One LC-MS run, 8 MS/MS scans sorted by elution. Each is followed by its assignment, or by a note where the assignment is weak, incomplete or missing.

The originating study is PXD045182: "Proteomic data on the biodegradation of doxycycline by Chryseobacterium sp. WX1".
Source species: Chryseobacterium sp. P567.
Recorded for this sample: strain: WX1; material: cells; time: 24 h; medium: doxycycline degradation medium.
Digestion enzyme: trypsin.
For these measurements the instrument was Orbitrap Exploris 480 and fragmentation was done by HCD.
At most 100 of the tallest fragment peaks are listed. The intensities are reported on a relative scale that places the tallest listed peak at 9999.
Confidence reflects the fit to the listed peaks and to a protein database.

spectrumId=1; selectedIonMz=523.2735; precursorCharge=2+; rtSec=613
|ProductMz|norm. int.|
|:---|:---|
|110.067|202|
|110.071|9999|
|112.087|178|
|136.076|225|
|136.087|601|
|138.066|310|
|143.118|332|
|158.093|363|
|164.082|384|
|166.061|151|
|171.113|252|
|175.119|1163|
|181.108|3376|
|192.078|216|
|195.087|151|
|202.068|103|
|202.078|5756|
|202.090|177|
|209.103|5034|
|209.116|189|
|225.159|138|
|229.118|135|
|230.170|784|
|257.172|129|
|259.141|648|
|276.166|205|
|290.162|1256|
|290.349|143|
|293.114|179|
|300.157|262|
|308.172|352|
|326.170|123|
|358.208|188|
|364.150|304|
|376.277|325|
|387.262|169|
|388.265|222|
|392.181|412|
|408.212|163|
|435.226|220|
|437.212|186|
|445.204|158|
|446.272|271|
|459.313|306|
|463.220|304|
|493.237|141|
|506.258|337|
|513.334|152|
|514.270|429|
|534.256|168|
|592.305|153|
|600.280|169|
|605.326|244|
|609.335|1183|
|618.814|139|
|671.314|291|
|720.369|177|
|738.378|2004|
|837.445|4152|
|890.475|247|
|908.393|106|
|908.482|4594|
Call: HAVEYAVTR
Estimated probability: 0.99
Close rivals: none close
Formula: C46H72N14O14
Theoretical neutral mass: 1044.5352 Da
Order taken from the database: none
Identified fragments: 175.12 -> y1, 276.17 -> y2, 446.27 -> y4, 609.34 -> y5, 738.38 -> y6, 837.45 -> y7, 908.48 -> y8, 209.10 -> b2, 308.17 -> b3, 437.21 -> b4, 600.28 -> b5, 671.31 -> b6, 158.09 -> y1-NH3, 259.14 -> y2-NH3, 358.21 -> y3-NH3, 592.31 -> y5-NH3, 720.37 -> y6-H2O, 890.48 -> y8-H2O, 290.16 -> b3-H2O, 181.11 -> a2, 514.27 -> parent-H2O++, 143.12 -> internal AV-CO, 171.11 -> internal AV, 229.12 -> internal VE, 293.11 -> internal EY, 300.16 -> internal AVE, 364.15 -> internal EYA, 392.18 -> internal VEY, 435.23 -> internal YAVT, 463.22 -> internal AVEY, 110.07 -> imm(H), 112.09 -> imm(R-NH3), 136.08 -> imm(Y)

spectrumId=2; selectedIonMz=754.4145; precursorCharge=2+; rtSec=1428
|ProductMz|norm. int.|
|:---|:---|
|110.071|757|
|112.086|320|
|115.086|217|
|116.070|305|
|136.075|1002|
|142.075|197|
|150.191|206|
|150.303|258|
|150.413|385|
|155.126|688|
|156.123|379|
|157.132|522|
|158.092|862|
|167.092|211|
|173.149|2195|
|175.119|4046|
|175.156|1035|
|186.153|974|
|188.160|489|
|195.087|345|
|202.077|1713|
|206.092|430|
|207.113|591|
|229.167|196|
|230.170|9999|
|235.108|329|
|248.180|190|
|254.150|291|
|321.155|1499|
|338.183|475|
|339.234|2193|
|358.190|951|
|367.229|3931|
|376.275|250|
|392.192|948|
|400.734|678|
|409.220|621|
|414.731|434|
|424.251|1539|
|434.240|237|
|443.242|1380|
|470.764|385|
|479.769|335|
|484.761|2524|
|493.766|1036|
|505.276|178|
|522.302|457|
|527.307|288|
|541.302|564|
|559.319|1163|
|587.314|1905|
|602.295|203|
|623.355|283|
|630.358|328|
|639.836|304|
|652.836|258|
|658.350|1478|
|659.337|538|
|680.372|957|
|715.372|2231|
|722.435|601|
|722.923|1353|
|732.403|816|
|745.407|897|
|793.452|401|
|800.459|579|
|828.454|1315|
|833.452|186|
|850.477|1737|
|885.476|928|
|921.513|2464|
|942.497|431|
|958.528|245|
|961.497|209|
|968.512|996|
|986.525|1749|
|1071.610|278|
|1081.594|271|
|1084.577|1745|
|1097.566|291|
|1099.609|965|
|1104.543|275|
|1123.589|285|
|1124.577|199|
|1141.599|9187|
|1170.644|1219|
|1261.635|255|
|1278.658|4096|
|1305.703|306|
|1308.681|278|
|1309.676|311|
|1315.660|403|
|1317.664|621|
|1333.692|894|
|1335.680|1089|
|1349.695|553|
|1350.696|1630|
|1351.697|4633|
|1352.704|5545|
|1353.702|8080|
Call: (tmt)-HGYAGIGTIAYR
Estimated probability: 0.50
Close rivals: (tmt)-HGYAGIGTLAYR, 0.50
Leucine and isoleucine cannot be told apart here.
Identified fragments for the leading candidate: 175.12 -> y1, 338.18 -> y2, 409.22 -> y3, 522.30 -> y4, 623.36 -> y5, 680.37 -> y6, 793.45 -> y7, 850.48 -> y8, 921.51 -> y9, 1084.58 -> y10, 1141.60 -> y11, 367.23 -> b1, 424.25 -> b2, 587.31 -> b3, 658.35 -> b4, 715.37 -> b5, 828.45 -> b6, 414.73 -> b6++, 885.48 -> b7, 443.24 -> b7++, 986.53 -> b8, 493.77 -> b8++, 1099.61 -> b9, 1170.64 -> b10, 158.09 -> y1-NH3, 321.16 -> y2-NH3, 392.19 -> y3-NH3, 505.28 -> y4-NH3, 833.45 -> y8-NH3, 1123.59 -> y11-H2O, 1124.58 -> y11-NH3, 434.24 -> b7-H2O++, 968.51 -> b8-H2O, 484.76 -> b8-H2O++, 1081.59 -> b9-H2O, 541.30 -> b9-H2O++, 339.23 -> a1, 559.32 -> a3, 630.36 -> a4, 800.46 -> a6, 958.53 -> a8, 1071.61 -> a9, 745.41 -> parent-H2O++, 207.11 -> internal YA-CO, 235.11 -> internal YA, 110.07 -> imm(H), 112.09 -> imm(R-NH3), 136.08 -> imm(Y), 230.17 -> tag ion

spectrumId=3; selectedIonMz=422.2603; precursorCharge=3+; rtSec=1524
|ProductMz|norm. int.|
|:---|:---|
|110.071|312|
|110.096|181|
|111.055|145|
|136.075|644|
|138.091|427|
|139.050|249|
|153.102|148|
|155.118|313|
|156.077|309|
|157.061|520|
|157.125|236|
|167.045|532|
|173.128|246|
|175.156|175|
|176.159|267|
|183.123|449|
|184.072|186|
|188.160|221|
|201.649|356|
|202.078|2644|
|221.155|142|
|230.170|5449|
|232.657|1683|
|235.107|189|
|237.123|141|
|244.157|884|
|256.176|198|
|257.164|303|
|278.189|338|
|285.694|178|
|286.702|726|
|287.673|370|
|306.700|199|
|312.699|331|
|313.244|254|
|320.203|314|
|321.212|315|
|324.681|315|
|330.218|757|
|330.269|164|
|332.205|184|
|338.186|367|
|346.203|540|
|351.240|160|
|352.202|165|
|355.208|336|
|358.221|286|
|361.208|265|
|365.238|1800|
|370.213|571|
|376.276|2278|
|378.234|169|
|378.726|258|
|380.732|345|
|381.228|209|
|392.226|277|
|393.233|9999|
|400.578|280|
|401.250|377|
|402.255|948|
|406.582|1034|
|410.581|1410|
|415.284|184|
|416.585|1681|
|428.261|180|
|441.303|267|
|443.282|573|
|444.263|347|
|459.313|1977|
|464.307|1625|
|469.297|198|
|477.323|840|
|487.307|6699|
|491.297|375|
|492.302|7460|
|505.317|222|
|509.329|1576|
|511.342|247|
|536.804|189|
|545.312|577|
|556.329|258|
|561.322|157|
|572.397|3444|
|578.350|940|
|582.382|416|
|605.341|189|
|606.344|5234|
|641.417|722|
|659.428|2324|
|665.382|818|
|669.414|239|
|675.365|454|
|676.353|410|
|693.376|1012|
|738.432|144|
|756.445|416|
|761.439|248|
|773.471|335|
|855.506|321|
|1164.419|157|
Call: (tmt)-YVNSLT(-h2o)K(tmt)
Estimated probability: 0.90
Close rivals: none close
Formula: C53[13C]8H99N11[15N]2O15
Theoretical neutral mass: 1263.7593 Da
Order taken from the database: none
Identified fragments: 376.28 -> y1, 459.31 -> y2, 572.40 -> y3, 286.70 -> y3++, 659.43 -> y4, 330.22 -> y4++, 773.47 -> y5, 393.23 -> b1, 492.30 -> b2, 606.34 -> b3, 693.38 -> b4, 441.30 -> y2-H2O, 221.16 -> y2-H2O++, 278.19 -> y3-NH3++, 641.42 -> y4-H2O, 321.21 -> y4-H2O++, 756.45 -> y5-NH3, 378.23 -> y5-H2O++, 378.73 -> y5-NH3++, 855.51 -> y6-NH3, 428.26 -> y6-NH3++, 675.37 -> b4-H2O, 676.35 -> b4-NH3, 365.24 -> a1, 464.31 -> a2, 578.35 -> a3, 665.38 -> a4, 416.59 -> parent-NH3+++, 136.08 -> imm(Y), 230.17 -> tag ion

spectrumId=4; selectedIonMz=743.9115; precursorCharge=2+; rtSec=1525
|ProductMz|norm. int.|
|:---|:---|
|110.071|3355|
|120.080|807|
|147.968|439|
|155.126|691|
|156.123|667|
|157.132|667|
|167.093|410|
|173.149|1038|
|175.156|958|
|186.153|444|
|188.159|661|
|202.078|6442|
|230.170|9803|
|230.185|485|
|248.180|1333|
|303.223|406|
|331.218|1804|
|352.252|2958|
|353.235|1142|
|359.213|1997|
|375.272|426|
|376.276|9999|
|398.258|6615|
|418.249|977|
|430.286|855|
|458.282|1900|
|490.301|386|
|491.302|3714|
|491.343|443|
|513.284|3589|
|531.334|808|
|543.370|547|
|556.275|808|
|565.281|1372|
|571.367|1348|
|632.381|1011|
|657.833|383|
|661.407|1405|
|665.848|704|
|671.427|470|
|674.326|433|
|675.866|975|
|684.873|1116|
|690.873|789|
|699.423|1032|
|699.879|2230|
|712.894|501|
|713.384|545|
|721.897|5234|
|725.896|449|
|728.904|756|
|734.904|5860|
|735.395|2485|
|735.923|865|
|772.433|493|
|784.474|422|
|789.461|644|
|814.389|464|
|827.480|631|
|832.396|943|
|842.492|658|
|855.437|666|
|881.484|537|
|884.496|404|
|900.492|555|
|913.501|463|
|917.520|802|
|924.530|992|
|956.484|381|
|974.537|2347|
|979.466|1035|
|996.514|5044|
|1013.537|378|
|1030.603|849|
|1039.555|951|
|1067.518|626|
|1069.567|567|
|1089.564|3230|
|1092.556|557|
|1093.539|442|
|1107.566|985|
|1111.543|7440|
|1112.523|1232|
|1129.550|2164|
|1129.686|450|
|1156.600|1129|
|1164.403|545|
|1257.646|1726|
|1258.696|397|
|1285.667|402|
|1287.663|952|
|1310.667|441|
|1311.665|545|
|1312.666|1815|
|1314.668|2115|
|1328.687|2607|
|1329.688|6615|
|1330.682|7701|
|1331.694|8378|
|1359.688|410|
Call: (tmt)-TSLTLNDDK(tmt) with a sodium ion in place of a proton (+21.982 Da); the site is not settled
Estimated probability: 0.90
Close rivals: none close
Identified fragments: 376.28 -> y1, 491.30 -> y2, 855.44 -> y5, 956.48 -> y6, 1069.57 -> y7, 1156.60 -> y8, 331.22 -> b1, 418.25 -> b2, 531.33 -> b3, 632.38 -> b4, 996.51 -> b7, 1111.54 -> b8, 1093.54 -> b8-H2O, 303.22 -> a1, 734.90 -> parent-H2O++, 735.40 -> parent-NH3++, 230.17 -> tag ion

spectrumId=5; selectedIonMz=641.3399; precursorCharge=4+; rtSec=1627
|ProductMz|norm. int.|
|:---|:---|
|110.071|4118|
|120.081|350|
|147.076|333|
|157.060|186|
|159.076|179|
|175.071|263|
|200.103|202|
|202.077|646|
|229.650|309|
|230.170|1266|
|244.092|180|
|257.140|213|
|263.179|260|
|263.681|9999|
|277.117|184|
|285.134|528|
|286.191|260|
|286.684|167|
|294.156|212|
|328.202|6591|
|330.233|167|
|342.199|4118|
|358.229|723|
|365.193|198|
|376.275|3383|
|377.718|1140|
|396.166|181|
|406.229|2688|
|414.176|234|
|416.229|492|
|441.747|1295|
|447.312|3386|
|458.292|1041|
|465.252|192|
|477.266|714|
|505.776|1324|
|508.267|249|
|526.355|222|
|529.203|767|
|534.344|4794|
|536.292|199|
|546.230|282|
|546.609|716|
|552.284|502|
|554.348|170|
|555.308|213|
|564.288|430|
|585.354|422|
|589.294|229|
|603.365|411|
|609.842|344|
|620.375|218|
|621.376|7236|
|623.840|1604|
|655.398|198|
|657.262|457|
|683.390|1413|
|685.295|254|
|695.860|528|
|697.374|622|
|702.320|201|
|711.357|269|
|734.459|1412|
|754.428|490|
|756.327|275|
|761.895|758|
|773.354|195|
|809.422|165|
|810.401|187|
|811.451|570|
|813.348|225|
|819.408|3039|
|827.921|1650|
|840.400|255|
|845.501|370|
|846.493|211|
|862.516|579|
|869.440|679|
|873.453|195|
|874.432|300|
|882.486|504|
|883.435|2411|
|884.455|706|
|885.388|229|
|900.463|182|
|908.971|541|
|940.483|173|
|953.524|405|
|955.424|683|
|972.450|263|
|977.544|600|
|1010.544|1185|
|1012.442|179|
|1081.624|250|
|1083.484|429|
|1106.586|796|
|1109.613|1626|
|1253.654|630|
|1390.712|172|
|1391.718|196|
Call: (tmt)-QMIEAGAAAVHFEDQLSSAK(tmt) via the M+1 peak
Estimated probability: 0.99
Close rivals: none close
Formula: C106[13C]8H183N27[15N]2O35S
Theoretical neutral mass: 2560.3361 Da
Order taken from the database: M2-V10
Identified fragments: 376.28 -> y1, 447.31 -> y2, 534.34 -> y3, 621.38 -> y4, 734.46 -> y5, 862.52 -> y6, 977.54 -> y7, 1106.59 -> y8, 1253.65 -> y9, 1390.71 -> y10, 695.86 -> y10++, 358.23 -> b1, 603.37 -> y4-H2O, 330.23 -> a1, 200.10 -> internal AGA, 396.17 -> internal HFE-H2O, 414.18 -> internal HFE, 529.20 -> internal HFED, 110.07 -> imm(H), 120.08 -> imm(F), 230.17 -> tag ion, 1391.72 -> y10 M+1

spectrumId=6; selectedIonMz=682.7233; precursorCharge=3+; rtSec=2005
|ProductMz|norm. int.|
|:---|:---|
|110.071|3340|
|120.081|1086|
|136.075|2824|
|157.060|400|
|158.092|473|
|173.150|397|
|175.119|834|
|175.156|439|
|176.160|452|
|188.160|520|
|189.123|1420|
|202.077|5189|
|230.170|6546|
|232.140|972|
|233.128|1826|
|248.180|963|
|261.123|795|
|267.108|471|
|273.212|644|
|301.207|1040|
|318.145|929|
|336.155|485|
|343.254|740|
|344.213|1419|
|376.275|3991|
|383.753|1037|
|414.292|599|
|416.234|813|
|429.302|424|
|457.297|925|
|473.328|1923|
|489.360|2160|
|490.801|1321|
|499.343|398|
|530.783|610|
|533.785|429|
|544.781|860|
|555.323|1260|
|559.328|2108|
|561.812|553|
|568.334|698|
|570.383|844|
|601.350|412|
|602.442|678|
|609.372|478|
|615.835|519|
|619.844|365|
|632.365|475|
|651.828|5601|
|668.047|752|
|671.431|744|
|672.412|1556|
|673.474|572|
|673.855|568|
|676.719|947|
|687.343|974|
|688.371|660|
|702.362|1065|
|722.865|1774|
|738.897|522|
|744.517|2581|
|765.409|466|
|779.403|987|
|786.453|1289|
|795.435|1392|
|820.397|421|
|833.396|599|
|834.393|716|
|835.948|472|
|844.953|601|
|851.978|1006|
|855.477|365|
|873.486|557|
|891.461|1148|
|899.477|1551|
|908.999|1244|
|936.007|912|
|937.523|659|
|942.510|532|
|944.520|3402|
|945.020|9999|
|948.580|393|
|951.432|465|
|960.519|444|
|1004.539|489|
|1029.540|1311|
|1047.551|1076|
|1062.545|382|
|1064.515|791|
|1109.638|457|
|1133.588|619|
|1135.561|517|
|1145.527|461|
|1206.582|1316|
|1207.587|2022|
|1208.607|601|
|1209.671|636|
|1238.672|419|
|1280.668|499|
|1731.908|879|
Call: (tmt)-NILTHEEVDAAIIK(tmt), carrying a sodium ion in place of a proton (+21.982 Da) at an undetermined site
Estimated probability: 0.90
Close rivals: none close
Identified fragments: 376.28 -> y1, 489.36 -> y2, 602.44 -> y3, 673.47 -> y4, 744.52 -> y5, 490.80 -> y7++, 1109.64 -> y8, 555.32 -> y8++, 1238.67 -> y9, 619.84 -> y9++, 688.37 -> y10++, 738.90 -> y11++, 795.44 -> y12++, 851.98 -> y13++, 344.21 -> b1, 457.30 -> b2, 570.38 -> b3, 671.43 -> b4, 937.52 -> b6, 533.79 -> b7++, 651.83 -> b9++, 687.34 -> b10++, 722.87 -> b11++, 779.40 -> b12++, 835.95 -> b13++, 429.30 -> a2, 676.72 -> parent-H2O+++, 110.07 -> imm(H), 230.17 -> tag ion

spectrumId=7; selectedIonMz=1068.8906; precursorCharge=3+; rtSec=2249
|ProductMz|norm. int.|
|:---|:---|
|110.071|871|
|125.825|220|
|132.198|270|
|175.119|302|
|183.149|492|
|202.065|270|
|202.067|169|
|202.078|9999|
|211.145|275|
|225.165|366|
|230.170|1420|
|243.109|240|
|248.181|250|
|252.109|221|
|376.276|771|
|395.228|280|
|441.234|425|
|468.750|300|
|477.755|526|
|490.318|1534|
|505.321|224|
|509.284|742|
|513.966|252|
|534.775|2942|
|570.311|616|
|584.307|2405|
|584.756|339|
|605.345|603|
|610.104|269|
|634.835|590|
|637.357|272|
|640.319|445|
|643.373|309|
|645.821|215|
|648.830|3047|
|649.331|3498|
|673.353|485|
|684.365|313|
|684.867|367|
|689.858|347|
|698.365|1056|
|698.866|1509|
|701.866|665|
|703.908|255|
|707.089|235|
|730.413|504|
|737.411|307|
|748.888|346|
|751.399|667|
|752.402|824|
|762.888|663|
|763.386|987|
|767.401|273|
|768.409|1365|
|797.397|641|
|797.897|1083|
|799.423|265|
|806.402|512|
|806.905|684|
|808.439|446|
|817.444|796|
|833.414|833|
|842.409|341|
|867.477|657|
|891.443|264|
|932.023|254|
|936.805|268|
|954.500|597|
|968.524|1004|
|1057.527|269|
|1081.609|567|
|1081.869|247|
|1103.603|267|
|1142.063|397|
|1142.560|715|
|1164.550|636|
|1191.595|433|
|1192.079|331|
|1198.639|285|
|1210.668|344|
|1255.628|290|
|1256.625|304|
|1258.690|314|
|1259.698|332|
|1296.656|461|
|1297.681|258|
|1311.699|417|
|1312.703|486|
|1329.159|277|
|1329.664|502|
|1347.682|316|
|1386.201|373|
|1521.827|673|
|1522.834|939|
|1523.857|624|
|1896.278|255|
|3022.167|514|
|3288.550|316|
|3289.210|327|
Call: (tmt)-AWGVSSHNVEVESAPITELTVYDNK(tmt) via the M+1 peak
Estimated probability: 0.99
Close rivals: none close
Formula: C137[13C]8H225N33[15N]2O46
Theoretical neutral mass: 3202.6552 Da
Order taken from the database: A1-V4, P15-I16, T17-E18
Identified fragments: 376.28 -> y1, 490.32 -> y2, 605.35 -> y3, 768.41 -> y4, 867.48 -> y5, 968.52 -> y6, 1081.61 -> y7, 1311.70 -> y9, 1521.83 -> y11, 643.37 -> b4, 730.41 -> b5, 817.44 -> b6, 954.50 -> b7, 477.76 -> b7++, 534.78 -> b8++, 584.31 -> b9++, 1296.66 -> b10, 648.83 -> b10++, 698.37 -> b11++, 762.89 -> b12++, 806.40 -> b13++, 799.42 -> b6-H2O, 468.75 -> b7-H2O++, 640.32 -> b10-NH3++, 689.86 -> b11-NH3++, 797.40 -> b13-H2O++, 833.41 -> b14-NH3++, 183.15 -> internal PI-CO, 211.15 -> internal PI, 252.11 -> internal HN, 441.23 -> internal PITE, 110.07 -> imm(H), 230.17 -> tag ion, 649.33 -> b10++ M+1, 698.87 -> b11++ M+1, 763.39 -> b12++ M+1, 797.90 -> b13-H2O++ M+1, 806.91 -> b13++ M+1, 1312.70 -> y9 M+1, 1522.83 -> y11 M+1

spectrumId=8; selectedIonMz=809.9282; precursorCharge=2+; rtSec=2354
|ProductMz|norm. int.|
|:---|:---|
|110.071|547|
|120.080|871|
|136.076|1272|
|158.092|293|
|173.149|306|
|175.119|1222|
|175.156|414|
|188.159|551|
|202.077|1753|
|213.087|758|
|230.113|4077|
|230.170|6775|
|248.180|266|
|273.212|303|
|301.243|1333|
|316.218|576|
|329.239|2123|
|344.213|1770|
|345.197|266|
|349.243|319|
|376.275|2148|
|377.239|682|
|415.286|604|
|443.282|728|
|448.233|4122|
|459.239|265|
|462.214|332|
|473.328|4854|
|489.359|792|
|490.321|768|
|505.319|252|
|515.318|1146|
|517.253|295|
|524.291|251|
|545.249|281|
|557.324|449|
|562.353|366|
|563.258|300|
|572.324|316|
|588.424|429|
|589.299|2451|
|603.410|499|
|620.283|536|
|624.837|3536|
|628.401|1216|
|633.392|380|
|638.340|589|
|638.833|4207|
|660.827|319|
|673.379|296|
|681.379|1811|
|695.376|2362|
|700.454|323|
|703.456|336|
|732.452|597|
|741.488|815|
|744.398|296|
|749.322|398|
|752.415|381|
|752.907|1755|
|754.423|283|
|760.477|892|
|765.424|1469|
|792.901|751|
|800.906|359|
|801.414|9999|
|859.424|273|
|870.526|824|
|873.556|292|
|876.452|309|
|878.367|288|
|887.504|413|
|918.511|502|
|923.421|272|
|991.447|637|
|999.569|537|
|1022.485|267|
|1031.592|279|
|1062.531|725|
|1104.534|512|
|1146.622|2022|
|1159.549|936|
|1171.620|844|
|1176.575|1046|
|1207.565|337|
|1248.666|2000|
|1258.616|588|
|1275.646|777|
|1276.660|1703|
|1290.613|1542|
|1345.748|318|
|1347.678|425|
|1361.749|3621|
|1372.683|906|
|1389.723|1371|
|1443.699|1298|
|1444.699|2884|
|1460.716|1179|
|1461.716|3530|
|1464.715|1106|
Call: (tmt)-VWLLEEGN(deam)C(cam)LR
Estimated probability: 0.99
Close rivals: none close
Formula: C69[13C]4H116N17[15N]O21S
Theoretical neutral mass: 1617.8388 Da
Order taken from the database: C9-L10
Identified fragments: 175.12 -> y1, 448.23 -> y3, 563.26 -> y4, 620.28 -> y5, 749.32 -> y6, 878.37 -> y7, 991.45 -> y8, 1104.53 -> y9, 1290.61 -> y10, 329.24 -> b1, 515.32 -> b2, 628.40 -> b3, 741.49 -> b4, 870.53 -> b5, 999.57 -> b6, 1171.62 -> b8, 158.09 -> y1-NH3, 545.25 -> y4-H2O, 301.24 -> a1, 801.41 -> parent-NH3++, 230.17 -> tag ion